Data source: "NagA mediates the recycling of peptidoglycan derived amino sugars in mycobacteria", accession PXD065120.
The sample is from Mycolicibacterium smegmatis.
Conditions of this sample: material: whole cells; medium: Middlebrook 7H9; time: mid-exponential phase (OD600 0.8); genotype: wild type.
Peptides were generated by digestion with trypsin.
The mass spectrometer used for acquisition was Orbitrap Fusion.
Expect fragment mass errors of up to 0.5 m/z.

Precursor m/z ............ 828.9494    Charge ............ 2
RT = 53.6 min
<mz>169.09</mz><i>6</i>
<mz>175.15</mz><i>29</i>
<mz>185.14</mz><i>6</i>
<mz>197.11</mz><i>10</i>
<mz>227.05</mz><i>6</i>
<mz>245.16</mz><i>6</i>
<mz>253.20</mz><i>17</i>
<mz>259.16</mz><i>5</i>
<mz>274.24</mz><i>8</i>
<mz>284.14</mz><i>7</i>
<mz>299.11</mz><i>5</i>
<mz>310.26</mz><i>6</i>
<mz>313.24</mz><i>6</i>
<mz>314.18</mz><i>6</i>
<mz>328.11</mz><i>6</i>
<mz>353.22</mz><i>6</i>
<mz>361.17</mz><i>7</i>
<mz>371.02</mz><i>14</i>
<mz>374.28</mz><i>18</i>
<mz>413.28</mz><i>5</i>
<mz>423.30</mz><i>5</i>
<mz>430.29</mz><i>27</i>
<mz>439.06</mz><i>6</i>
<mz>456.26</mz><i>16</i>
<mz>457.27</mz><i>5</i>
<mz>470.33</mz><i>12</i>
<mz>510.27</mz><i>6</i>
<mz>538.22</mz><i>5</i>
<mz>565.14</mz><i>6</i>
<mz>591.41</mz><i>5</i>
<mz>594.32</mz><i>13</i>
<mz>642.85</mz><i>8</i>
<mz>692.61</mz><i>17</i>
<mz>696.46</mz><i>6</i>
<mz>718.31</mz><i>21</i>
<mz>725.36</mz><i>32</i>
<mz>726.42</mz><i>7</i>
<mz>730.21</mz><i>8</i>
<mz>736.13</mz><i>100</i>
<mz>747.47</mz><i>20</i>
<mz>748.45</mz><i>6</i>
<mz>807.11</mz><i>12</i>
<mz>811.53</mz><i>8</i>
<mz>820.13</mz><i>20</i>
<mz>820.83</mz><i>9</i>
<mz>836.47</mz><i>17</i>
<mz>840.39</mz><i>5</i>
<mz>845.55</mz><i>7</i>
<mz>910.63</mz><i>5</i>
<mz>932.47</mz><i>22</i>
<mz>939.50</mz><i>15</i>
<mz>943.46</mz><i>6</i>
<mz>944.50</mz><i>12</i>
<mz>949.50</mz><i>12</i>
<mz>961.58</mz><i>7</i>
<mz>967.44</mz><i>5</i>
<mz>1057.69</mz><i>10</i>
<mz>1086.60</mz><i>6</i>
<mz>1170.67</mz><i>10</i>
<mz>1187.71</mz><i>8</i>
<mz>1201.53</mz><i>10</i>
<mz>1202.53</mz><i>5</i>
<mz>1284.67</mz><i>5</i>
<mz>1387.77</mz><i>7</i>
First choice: ADSPVLLVDTTDRVR [99%]
Modified residues: none
Elemental formula: C70H121N21O25
Precursor error: -0.0 ppm
Share of listed intensity explained: 44%
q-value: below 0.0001
Precursor neutral mass: 1655.884 Da
Order not shown by the fragments: A1-D2, S3-V5, V8-D9, T10-D12
Fragment ions:
736.13	y13^2+
175.15	y1
430.29	y3
747.47	y6
820.13	parent-H2O^2+
692.61	y12^2+ or b13^2+
594.32	y10^2+
470.33	b5
944.50	y8-NH3
1170.67	y10-NH3
274.24	y2
1187.71	y10
961.58	y8
943.46	y8-H2O
353.22	b4-H2O
748.45	y6 iso1
696.46	b7
169.09	b2-H2O
413.28	y3-NH3
910.63	b9